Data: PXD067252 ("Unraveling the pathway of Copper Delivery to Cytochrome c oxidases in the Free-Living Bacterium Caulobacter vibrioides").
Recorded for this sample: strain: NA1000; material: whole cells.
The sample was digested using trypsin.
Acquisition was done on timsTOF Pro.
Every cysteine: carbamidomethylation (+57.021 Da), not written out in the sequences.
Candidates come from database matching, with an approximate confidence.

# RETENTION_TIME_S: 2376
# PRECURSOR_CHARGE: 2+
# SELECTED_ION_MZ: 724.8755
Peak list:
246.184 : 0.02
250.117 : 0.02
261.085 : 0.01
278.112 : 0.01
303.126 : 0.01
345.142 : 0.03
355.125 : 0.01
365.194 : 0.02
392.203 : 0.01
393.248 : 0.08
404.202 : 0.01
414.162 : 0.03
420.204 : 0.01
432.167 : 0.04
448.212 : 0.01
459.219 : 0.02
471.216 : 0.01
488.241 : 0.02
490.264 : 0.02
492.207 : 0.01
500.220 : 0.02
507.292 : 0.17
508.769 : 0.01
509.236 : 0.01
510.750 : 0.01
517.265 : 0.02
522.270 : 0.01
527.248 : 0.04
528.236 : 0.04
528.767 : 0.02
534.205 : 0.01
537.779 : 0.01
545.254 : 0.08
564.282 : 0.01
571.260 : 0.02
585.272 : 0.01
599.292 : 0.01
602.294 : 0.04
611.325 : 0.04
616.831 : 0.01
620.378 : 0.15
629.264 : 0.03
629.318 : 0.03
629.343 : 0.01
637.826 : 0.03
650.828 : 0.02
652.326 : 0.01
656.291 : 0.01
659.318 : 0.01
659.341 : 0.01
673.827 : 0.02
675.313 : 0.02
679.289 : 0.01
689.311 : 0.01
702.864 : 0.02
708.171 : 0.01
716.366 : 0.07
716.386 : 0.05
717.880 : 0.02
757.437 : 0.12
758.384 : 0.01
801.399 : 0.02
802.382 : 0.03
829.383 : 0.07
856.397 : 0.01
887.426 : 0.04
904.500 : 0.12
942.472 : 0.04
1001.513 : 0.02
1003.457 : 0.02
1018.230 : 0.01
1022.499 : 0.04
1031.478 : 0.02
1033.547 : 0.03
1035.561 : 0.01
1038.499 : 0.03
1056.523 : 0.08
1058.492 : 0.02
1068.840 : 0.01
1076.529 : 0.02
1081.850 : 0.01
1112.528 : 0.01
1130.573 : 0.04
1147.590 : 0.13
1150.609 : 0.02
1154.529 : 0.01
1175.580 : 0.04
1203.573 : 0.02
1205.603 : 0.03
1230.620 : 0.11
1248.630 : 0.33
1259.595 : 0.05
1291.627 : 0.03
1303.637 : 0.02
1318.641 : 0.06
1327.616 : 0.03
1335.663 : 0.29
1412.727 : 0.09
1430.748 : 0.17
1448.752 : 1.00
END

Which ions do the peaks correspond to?
1448.752 = p | 1248.630 = y10 | 1335.663 = y11 | 507.292 = y4 | 620.378 = y5 | 1147.590 = y9 | 904.500 = y7 | 757.437 = y6 | 1230.620 = y10-H2O | 393.248 = y3 | 1056.523 = b9 | 545.254 = b5 | 716.366 = p-NH3^2 | 829.383 = b7 | 1318.641 = y11-NH3 | 1175.580 = a10 | 602.294 = b10^2 | 942.472 = b8 | 527.248 = b5-H2O | 528.236 = b5-NH3 | 1130.573 = y9-NH3 | 1038.499 = b9-H2O | 1033.547 = y8 | 345.142 = int. TNE | 1203.573 = b10 | 490.264 = y4-NH3 | 246.184 = y2 | 365.194 = int. HLN | 517.265 = a5 | 528.767 = b9^2 | 659.341 = y11-H2O^2 | 508.769 = y8-NH3^2 | 492.207 = int. TNEF

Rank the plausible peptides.
LSTNEFHLNFVK (secure, 99%)

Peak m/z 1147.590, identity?
Ion y9 is the peak at m/z 1147.590: the last 9 residues (NEFHLNFVK), charge 1+.

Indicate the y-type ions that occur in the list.
y2, y3, y4, y5, y6, y7, y8, y9, y10 and y11.

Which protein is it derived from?
Glycosyltransferase (CCNA_00466, A0A0H3C5G9), residues 173 to 184.